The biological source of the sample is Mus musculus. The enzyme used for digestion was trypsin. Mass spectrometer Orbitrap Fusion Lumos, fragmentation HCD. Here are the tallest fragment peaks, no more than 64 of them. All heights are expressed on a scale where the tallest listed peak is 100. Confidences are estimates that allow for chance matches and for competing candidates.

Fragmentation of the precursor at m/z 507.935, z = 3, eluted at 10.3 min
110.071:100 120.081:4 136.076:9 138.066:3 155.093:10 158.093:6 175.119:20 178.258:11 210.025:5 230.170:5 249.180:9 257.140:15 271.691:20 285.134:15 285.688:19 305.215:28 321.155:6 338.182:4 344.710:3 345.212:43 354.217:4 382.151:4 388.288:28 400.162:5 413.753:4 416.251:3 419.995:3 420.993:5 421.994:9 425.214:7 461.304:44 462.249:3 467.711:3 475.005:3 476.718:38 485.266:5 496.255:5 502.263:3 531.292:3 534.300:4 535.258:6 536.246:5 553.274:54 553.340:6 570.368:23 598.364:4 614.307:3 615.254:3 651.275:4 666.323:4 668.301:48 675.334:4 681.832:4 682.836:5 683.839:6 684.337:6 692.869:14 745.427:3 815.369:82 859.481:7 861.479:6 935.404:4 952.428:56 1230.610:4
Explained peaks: 175.119 y1 | 338.182 y2 | 425.214 y3 | 553.274 y4 | 668.301 y5 | 815.369 y6 | 952.428 y7 | 476.718 y7^2+ | 692.869 y8^2+ | 462.249 y8^3+ | 570.368 b2 | 285.688 b2^2+ | 354.217 b3^2+ | 485.266 b5^2+ | 158.093 y1-NH3 | 321.155 y2-NH3 | 535.258 y4-H2O | 536.246 y4-NH3 | 651.275 y5-NH3 | 935.404 y7-NH3 | 467.711 y7-H2O^2+ | 553.340 b2-NH3 | 345.212 b3-H2O^2+ | 502.263 p-NH3^3+ | 257.140 HF-CO internal | 285.134 HF internal | 400.162 HFD internal | 110.071 immonium H | 120.081 immonium F | 136.076 immonium Y | 305.215 whole tag
Rank 1: HK(+304.21)HFDQSYR
Match probability: 99%
Chemical formula: C62[13C]7H101N19[15N]2O18
Monoisotopic mass: 1520.7809 Da
Intensity explained: 73%
Backbone bonds with an ion: 8 of 8
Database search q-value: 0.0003
From protein: Myomesin 2 (Myom2, Q14BI5)
Stretches of unproven order: none